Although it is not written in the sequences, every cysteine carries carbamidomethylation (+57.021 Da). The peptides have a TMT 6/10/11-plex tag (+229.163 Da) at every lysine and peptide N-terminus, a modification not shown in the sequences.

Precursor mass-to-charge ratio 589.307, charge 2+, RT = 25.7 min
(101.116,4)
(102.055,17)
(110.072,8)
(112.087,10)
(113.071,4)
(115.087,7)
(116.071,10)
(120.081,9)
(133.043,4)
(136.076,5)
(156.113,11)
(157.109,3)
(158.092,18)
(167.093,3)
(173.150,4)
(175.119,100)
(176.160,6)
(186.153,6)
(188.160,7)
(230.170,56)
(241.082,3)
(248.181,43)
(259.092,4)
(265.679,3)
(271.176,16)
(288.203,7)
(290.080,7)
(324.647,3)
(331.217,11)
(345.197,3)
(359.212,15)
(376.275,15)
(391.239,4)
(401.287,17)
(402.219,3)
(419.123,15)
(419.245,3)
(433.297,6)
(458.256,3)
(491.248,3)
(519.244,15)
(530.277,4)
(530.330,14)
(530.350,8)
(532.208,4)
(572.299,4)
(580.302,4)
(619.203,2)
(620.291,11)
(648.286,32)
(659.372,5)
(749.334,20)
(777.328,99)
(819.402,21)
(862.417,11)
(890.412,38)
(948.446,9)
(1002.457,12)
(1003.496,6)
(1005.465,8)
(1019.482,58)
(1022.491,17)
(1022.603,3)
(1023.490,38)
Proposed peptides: {"ECEEIIR": "99%"}
Theoretical neutral mass: 1176.6012 Da; From protein: Fibrinogen beta chain (FGB, P02675); Protein positions: 240-246; Precursor neutral mass: 1176.599 Da
What each peak is: imm. E 102.055, imm. R-NH3 112.087, imm. C(cam) 133.043, y1-H2O 157.109, y1-NH3 158.092, y1 175.119, whole tag 230.170, internal EE-H2O 241.082, internal EE 259.092, y2-NH3 271.176, y2 288.203, internal CE 290.080, a1 331.217, b1 359.212, y3 401.287, internal CEE 419.123, a2 491.248, b2 519.244, y4 530.330, internal CEEI 532.208, precursor-H2O 2+ 580.302, a3 620.291, b3 648.286, y5 659.372, a4 749.334, b4 777.328, y6 819.402, a5 862.417, b5 890.412, b6 1003.496

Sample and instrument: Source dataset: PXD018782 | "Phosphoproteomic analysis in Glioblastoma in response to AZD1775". The biological material was derived from Homo sapiens. Protease for the digest: trypsin. Fragmentation technique: HCD.